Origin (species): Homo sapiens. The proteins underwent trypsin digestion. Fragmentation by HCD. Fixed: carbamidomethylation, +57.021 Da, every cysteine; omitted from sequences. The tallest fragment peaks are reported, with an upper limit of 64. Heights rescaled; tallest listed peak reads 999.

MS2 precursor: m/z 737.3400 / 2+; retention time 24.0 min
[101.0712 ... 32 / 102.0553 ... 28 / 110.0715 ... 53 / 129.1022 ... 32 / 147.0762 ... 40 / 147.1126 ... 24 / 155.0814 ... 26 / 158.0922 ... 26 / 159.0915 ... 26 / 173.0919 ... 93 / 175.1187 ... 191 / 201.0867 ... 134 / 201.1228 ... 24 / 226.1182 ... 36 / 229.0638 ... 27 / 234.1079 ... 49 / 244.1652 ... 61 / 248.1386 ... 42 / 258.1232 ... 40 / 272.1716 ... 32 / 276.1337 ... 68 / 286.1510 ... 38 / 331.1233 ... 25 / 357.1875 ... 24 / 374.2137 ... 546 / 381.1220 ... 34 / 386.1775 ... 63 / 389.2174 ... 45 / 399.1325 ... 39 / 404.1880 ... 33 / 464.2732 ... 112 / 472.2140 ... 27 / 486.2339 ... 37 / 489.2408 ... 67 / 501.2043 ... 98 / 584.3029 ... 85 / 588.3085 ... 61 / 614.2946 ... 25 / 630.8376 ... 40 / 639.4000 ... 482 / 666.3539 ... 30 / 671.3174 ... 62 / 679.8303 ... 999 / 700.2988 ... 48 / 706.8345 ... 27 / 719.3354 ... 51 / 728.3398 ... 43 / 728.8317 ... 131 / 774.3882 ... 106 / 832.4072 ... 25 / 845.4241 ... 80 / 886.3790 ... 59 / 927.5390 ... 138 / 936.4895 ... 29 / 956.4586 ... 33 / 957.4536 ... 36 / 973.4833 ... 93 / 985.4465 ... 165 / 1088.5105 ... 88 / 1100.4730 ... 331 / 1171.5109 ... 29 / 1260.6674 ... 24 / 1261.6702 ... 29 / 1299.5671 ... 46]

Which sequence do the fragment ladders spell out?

Precursor (2+) at m/z 737.3400: neutral mass 1472.665 Da.

y series | from C-terminus | start H2O + H+ (19.018):
y1 175.1187: +156.1009 = R
y3 374.2137: +199.0950 = tentatively A + Q, order unknown
y4 489.2408: +115.0271 = D
y5 588.3085: +99.0677 = V
y6 774.3882: +186.0797 = W
y7 845.4241: +71.0359 = A
y8 973.4833: +128.0592 = Q
y9 1088.5105: +115.0272 = D
Step from the final y ion to the whole peptide (MH+): 385.16 = a gap of unknown composition

b series, reading in from the N-terminus, initial value a proton (1.007):
b ion 386.1775: +385.1702 = a gap of unknown composition
b ion 501.2043: +115.0268 = D
b ion 700.2988: +199.0945 = tentatively A + Q, order unknown
b ion 886.3790: +186.0802 = W
b ion 985.4465: +99.0675 = V
b ion 1100.4730: +115.0265 = D
b ion 1171.5109: +71.0379 = A
b ion 1299.5671: +128.0562 = Q
From the end of the b ladder to the whole peptide (MH+, less water): 156.10 = R

That gives [385.1702]DQAWVDAQR; these steps do not settle the rest.

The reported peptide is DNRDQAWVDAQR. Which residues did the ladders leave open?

The gap of 385.1702 is DNR, calculated 385.171.
The whole peptide comes to 1472.676 Da, against 1472.665 measured.

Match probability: 90%
Peak annotations: 101.0712 (immonium Q) | 158.0922 (y1-NH3) | 159.0915 (immonium W) | 175.1187 (y1) | 258.1232 (internal AW) | 286.1510 (y2-NH3) | 357.1875 (y3-NH3) | 374.2137 (y3) | 386.1775 (b3) | 472.2140 (y4-NH3) | 489.2408 (y4) | 501.2043 (b4) | 588.3085 (y5) | 614.2946 (y10-NH3 2+) | 671.3174 (y11-NH3 2+) | 679.8303 (y11 2+) | 700.2988 (b6) | 728.3398 (precursor-H2O 2+) | 728.8317 (precursor-NH3 2+) | 774.3882 (y6) | 845.4241 (y7) | 886.3790 (b7) | 956.4586 (y8-NH3) | 957.4536 (a8) | 973.4833 (y8) | 985.4465 (b8) | 1088.5105 (y9) | 1100.4730 (b9) | 1171.5109 (b10) | 1299.5671 (b11)